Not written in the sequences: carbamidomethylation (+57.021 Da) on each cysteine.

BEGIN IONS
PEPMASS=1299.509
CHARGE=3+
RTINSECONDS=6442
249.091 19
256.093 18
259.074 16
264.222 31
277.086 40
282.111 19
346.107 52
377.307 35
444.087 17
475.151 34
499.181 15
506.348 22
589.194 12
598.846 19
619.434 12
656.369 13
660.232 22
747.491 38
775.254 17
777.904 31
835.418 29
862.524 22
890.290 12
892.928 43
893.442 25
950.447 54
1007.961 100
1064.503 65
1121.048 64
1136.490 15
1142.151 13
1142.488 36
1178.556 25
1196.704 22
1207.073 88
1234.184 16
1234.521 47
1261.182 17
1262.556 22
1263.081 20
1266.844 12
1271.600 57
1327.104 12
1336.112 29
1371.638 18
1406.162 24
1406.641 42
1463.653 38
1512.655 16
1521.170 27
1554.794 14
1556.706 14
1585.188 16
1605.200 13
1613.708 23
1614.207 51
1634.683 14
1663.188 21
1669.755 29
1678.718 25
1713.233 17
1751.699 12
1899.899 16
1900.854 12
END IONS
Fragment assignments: 264.222 -> y2 +IK[+4.0251], 377.307 -> y3 +L, 506.348 -> y4 +E, 619.434 -> y5 +L, 747.491 -> y6 +Q, 862.524 -> y7 +D, 1196.704 -> y10 +R[+6.0201]GD, 598.846 -> y10++, 656.369 -> y11++ +D, 1554.794 -> y13 +NE, 777.904 -> y13++, 835.418 -> y14++ +D, 892.928 -> y15++ +D, 1899.899 -> y16 +D, 950.447 -> y16++, 1007.961 -> y17++ +D, 1064.503 -> y18++ +L, 1121.048 -> y19++ +L, 1178.556 -> y20++ +D, 1207.073 -> y21++ +G, 1271.600 -> y22++ +E, 1336.112 -> y23++ +E, 1371.638 -> y24++ +A, 1512.655 -> y26++ +DS[+79.9663], 277.086 -> b2 +M[+15.9949]E, 444.087 -> b3 +S[+79.9663], 1263.081 -> y22-NH3++, 1327.104 -> y23-H2O++, 1406.162 -> y25-H3PO4++, 1463.653 -> y26-H3PO4++, 1521.170 -> y27-H3PO4++, 1556.706 -> y28-H3PO4++, 1585.188 -> y29-H3PO4++, 1613.708 -> y30-H3PO4++, 259.074 -> b2-H2O, 346.107 -> b3-H3PO4, 475.151 -> b4-H3PO4, 589.194 -> b6-H3PO4, 660.232 -> b7-H3PO4, 775.254 -> b8-H3PO4, 890.290 -> b9-H3PO4, 249.091 -> a2, 1266.844 -> precursor-H3PO4+++, 1614.207 -> y30-H3PO4++ isotope
Candidate peptides: {"M[+15.9949]ES[+79.9663]EGGADDS[+79.9663]AEEGDLLDDDDNEDR[+6.0201]GDDQLELIK[+4.0251]": "very high"}
Molecular formula: C140[13C]6H226[2H]4N40O78P2S; Monoisotopic mass: 3895.4909 Da; Explained intensity: 76%; Bond coverage: 23 of 33; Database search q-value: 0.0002; Protein's organism: Homo sapiens; Observed mass: 3895.505 Da

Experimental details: The sample was obtained from Homo sapiens. enzyme=trypsin. Fragmentation: HCD; instrument: Q Exactive HF-X.